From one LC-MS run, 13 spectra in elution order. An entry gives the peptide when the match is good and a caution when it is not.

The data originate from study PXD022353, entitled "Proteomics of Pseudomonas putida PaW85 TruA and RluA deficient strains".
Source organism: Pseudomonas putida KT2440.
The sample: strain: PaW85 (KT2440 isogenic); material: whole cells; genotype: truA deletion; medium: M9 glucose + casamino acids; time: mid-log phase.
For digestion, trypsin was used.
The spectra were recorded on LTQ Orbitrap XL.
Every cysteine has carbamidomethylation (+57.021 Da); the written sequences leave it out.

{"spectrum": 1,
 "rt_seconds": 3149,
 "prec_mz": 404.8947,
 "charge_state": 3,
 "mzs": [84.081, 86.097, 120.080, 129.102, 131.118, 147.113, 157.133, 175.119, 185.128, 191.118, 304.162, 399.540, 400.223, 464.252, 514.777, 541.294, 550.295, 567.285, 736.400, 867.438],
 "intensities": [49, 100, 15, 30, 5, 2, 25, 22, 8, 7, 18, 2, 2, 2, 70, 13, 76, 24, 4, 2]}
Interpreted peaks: {"y1": 175.119, "y2": 304.162, "y6²⁺": 400.223, "y7²⁺": 464.252, "y8²⁺": 514.777, "y9²⁺": 550.295, "b2": 185.128, "y9-H2O²⁺": 541.294, "a2": 157.133, "immonium L/I": 86.097}
Proposed sequence: LATQLRPEER (very strong, 99%)
Chemical formula: C51H89N17O17; Calculated mass: 1211.6622 Da; Taxon: Pseudomonas putida

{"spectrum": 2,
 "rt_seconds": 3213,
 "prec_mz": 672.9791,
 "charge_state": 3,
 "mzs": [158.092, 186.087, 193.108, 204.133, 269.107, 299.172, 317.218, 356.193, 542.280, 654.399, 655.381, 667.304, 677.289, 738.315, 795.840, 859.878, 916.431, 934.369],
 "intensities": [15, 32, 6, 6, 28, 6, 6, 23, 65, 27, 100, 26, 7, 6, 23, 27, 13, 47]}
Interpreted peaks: {"y6": 677.289, "y8": 934.369, "y13²⁺": 738.315, "y14²⁺": 795.840, "y15²⁺": 859.878, "y16²⁺": 916.431, "b2": 186.087, "b3": 299.172, "b10²⁺": 542.280, "a2": 158.092, "parent-NH3³⁺": 667.304}
Proposed sequence: NALKDVGRNDPCPCGSEK (strong, 90%)
Chemical formula: C80H133N27O30S2; Calculated mass: 2015.9153 Da; Taxon: Pseudomonas putida

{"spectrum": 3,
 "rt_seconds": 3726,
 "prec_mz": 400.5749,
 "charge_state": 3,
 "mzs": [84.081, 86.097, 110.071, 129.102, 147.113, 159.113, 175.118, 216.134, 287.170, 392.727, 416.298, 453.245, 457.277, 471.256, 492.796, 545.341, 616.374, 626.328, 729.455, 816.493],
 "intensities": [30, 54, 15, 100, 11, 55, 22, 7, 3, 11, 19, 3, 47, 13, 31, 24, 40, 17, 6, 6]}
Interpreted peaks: {"y1": 147.113, "y3": 416.298, "y4": 545.341, "y5": 616.374, "y6": 729.455, "y7": 816.493, "y8²⁺": 457.277, "y9²⁺": 492.796, "b2": 216.134, "b3": 287.170, "b5": 471.256, "y1-H2O": 129.102, "b5-H2O": 453.245, "immonium K-NH3": 84.081, "immonium L/I": 86.097}
Proposed sequence: SKAPSLAELRK (very strong, 99%)
Chemical formula: C52H94N16O16; Calculated mass: 1198.7034 Da; Taxon: Pseudomonas putida

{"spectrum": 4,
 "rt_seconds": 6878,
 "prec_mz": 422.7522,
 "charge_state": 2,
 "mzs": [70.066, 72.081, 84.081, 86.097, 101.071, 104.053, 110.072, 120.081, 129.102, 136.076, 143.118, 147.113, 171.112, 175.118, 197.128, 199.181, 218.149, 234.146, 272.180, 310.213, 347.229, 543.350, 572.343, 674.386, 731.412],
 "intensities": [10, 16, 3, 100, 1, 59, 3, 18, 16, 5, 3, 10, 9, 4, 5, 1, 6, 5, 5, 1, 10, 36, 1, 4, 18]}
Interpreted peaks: {"y1": 147.113, "y2": 234.146, "y3": 347.229, "y5": 543.350, "y5²⁺": 272.180, "y6": 674.386, "y7": 731.412, "b2": 171.112, "y1-H2O": 129.102, "a2": 143.118, "PV internal": 197.128, "PVL internal": 310.213, "immonium P": 70.066, "immonium V": 72.081, "immonium K-NH3": 84.081, "immonium L/I": 86.097, "immonium M": 104.053}
Proposed sequence: LGMPVLSK (very strong, 99%)
Chemical formula: C38H69N9O10S; Calculated mass: 843.4888 Da; Taxon: Pseudomonas putida

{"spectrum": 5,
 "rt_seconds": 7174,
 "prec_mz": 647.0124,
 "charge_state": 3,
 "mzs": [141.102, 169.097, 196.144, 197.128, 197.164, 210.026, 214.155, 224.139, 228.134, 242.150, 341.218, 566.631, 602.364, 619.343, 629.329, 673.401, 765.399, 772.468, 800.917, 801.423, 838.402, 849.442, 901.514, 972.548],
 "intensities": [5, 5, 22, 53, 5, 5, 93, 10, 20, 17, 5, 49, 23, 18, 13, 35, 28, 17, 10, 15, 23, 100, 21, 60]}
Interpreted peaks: {"y5": 602.364, "y6": 673.401, "y7": 772.468, "y8": 901.514, "y9": 972.548, "y14²⁺": 765.399, "y15²⁺": 800.917, "y16²⁺": 849.442, "y16³⁺": 566.631, "b2": 242.150, "b2-H2O": 224.139, "a2": 214.155, "PA-CO internal": 141.102, "PA internal": 169.097, "VAG internal": 228.134, "VAGL internal": 341.218, "y15²⁺ isotope": 801.423}
Proposed sequence: QLPASEQNVAEVAGLKER (strong, 90%)
Chemical formula: C82H139N25O29; Calculated mass: 1938.0171 Da; Taxon: Pseudomonas putida

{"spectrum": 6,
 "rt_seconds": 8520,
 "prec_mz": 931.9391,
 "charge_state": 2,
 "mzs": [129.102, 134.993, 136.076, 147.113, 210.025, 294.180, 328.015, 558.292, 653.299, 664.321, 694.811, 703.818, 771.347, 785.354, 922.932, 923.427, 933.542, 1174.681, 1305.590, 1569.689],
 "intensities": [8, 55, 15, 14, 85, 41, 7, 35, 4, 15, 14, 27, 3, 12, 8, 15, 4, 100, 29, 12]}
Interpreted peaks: {"y1": 147.113, "y2": 294.180, "y4": 558.292, "y10²⁺": 664.321, "b11": 1305.590, "b11²⁺": 653.299, "b12²⁺": 703.818, "b13": 1569.689, "b13²⁺": 785.354, "y1-H2O": 129.102, "b12-H2O²⁺": 694.811, "parent-H2O²⁺": 922.932, "parent-NH3²⁺": 923.427, "immonium Y": 136.076}
Proposed sequence: SLYGDHDRFVDTYFK (strong, 90%)
Chemical formula: C86H119N21O26; Calculated mass: 1861.8635 Da; Taxon: Pseudomonas putida

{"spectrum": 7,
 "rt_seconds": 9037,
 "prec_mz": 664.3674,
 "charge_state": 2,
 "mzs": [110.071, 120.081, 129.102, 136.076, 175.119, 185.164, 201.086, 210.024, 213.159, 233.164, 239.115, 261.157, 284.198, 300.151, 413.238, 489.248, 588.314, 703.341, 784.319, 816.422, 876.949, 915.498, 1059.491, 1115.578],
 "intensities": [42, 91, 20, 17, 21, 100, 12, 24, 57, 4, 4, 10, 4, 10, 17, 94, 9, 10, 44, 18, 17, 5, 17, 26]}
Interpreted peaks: {"y2": 261.157, "y4": 489.248, "y5": 588.314, "y6": 703.341, "y7": 816.422, "y8": 915.498, "y10": 1115.578, "b2": 213.159, "b3": 284.198, "b4": 413.238, "y1-H2O": 129.102, "a2": 185.164, "AE internal": 201.086}
Proposed sequence: LVAEVLDVPMNK (very strong, 99%)
Chemical formula: C59H102N14O18S; Calculated mass: 1326.7217 Da; Taxon: Pseudomonas putida

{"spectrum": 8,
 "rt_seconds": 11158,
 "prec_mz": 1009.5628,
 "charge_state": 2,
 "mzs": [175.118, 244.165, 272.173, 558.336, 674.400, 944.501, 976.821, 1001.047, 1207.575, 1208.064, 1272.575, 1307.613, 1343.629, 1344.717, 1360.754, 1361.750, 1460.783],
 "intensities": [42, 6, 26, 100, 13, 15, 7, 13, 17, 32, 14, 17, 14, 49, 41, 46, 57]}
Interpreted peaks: {"y1": 175.118, "y5": 558.336, "y13": 1344.717, "b6": 674.400, "b14": 1460.783, "parent-NH3²⁺": 1001.047}
Proposed sequence: GALYLRPFVIGTGDNIGVR (weak, 60%)

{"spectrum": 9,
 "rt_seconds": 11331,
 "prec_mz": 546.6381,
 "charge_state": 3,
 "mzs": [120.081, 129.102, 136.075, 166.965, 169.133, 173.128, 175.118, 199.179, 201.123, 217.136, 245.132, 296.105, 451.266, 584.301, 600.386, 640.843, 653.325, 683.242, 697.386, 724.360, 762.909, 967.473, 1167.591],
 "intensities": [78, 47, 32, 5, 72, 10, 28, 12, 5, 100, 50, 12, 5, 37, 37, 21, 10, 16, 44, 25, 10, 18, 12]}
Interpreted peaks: {"y1": 175.118, "y3": 451.266, "y5": 653.325, "y6": 724.360, "y8": 967.473, "y10": 1167.591, "y10²⁺": 584.301, "y11²⁺": 640.843, "y12²⁺": 697.386, "y13²⁺": 762.909, "b2": 245.132, "a2": 217.136, "LS-CO internal": 173.128, "LS internal": 201.123, "immonium Y": 136.075}
Proposed sequence: IMLLSLDKASDYLR (moderate, 70%); else LMLLSLDKASDYLR (very weak, 30%)

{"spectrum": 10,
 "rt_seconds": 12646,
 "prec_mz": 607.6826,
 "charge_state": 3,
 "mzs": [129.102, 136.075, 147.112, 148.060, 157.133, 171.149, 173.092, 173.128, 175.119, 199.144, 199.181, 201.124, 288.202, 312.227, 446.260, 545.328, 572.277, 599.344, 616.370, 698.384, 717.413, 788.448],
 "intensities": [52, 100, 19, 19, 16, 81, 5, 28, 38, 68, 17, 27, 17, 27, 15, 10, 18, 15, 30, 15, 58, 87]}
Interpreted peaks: {"y1": 147.112, "y4": 446.260, "y5": 545.328, "y6": 616.370, "y7": 717.413, "y8": 788.448, "b2": 199.144, "b3": 312.227, "y1-H2O": 129.102, "y6-NH3": 599.344, "a2": 171.149, "AT internal": 173.092, "SI-CO internal": 173.128, "SI internal": 201.124, "immonium Y": 136.075}
Proposed sequence: VVILTGYSSIATAVEAVK (strong, 90%)
Chemical formula: C83H141N19O26; Calculated mass: 1820.0295 Da; Taxon: Pseudomonas putida

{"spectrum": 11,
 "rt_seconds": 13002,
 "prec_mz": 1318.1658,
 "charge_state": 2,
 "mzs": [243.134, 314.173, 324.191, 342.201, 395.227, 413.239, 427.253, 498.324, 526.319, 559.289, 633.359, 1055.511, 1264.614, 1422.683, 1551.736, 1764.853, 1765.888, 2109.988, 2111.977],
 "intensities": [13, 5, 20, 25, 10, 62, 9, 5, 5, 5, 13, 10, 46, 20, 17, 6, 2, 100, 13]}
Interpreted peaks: {"y5": 633.359, "y10": 1264.614, "y12": 1422.683, "y13": 1551.736, "y15": 1764.853, "y18": 2109.988, "y18²⁺": 1055.511, "b2": 243.134, "b3": 342.201, "b4": 413.239, "b5": 526.319, "b3-H2O": 324.191, "b4-H2O": 395.227, "a5": 498.324, "PTFNV internal": 559.289}
Proposed sequence: ELVAIPTFNVEGTPQYENPEFLK (strong, 90%)
Chemical formula: C122H183N27O38; Calculated mass: 2634.3217 Da; Taxon: Pseudomonas putida

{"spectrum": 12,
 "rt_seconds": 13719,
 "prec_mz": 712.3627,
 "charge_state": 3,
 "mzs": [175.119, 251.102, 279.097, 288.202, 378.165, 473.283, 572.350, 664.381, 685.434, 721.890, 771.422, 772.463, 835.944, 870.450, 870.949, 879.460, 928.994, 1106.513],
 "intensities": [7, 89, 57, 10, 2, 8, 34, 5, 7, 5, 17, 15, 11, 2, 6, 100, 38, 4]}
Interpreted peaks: {"y1": 175.119, "y2": 288.202, "y4": 473.283, "y5": 572.350, "y6": 685.434, "y7": 772.463, "y12²⁺": 664.381, "y13²⁺": 721.890, "y14²⁺": 771.422, "y15²⁺": 835.944, "y16²⁺": 879.460, "y17²⁺": 928.994, "b2": 279.097, "b3": 378.165, "b10": 1106.513, "y16-H2O²⁺": 870.450, "y16-NH3²⁺": 870.949, "a2": 251.102}
Proposed sequence: DYVSEVDRAAEQSIVNALR (very strong, 99%)
Chemical formula: C90H147N27O33; Calculated mass: 2134.0655 Da; Taxon: Pseudomonas putida

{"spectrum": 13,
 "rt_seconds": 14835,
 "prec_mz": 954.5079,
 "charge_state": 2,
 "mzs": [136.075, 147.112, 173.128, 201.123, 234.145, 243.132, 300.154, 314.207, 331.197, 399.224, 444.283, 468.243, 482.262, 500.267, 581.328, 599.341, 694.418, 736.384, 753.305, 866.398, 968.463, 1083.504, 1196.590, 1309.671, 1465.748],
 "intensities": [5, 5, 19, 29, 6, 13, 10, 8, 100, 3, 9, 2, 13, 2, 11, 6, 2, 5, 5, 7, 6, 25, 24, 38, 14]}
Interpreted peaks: {"y1": 147.112, "y2": 234.145, "y3": 331.197, "y4": 444.283, "y6": 736.384, "y8": 968.463, "y9": 1083.504, "y10": 1196.590, "y11": 1309.671, "y13": 1465.748, "b2": 201.123, "b3": 314.207, "b5": 500.267, "b6": 599.341, "b5-H2O": 482.262, "b6-H2O": 581.328, "b7-H2O": 694.418, "a2": 173.128, "LE internal": 243.132, "LEG internal": 300.154, "LEGV internal": 399.224, "immonium Y": 136.075}
Proposed sequence: SILEGVLLDTMYEIPSK (very strong, 99%)
Chemical formula: C86H142N18O28S; Calculated mass: 1906.9962 Da; Taxon: Pseudomonas putida